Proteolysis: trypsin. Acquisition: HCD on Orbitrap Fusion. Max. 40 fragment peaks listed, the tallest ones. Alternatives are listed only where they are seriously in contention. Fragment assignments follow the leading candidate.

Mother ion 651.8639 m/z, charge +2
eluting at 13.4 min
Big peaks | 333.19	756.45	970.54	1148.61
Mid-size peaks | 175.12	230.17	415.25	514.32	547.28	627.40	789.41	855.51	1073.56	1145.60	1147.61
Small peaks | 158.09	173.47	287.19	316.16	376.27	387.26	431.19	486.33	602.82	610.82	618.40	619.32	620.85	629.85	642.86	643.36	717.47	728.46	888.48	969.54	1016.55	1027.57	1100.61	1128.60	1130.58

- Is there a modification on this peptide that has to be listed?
  Yes. To report: a TMT 6/10/11-plex tag on the N-terminus.

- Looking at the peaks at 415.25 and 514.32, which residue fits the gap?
  Peak-to-peak difference 99.07; matches valine (V), residue mass 99.07.

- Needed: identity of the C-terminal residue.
  Arginine, written R.

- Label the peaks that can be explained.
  {"175.12": "y1 +R", "333.19": "y3 +GT", "547.28": "y5 +VD", "789.41": "y7 +LE", "888.48": "y8 +V", "287.19": "b1 +(tmt)-G", "415.25": "b2 +Q", "514.32": "b3 +V", "627.40": "b4 +L", "756.45": "b5 +E", "855.51": "b6 +V", "970.54": "b7 +D", "1027.57": "b8 +G", "158.09": "y1-NH3", "316.16": "y3-NH3", "431.19": "y4-NH3", "387.26": "a2", "486.33": "a3", "642.86": "parent-H2O^2", "643.36": "parent-NH3^2", "230.17": "intact tag"}

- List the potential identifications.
  1. (tmt)-GQVLEVDGTR | 99%

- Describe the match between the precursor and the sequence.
  Theory gives m/z 651.8644; the error is then -0.7 ppm.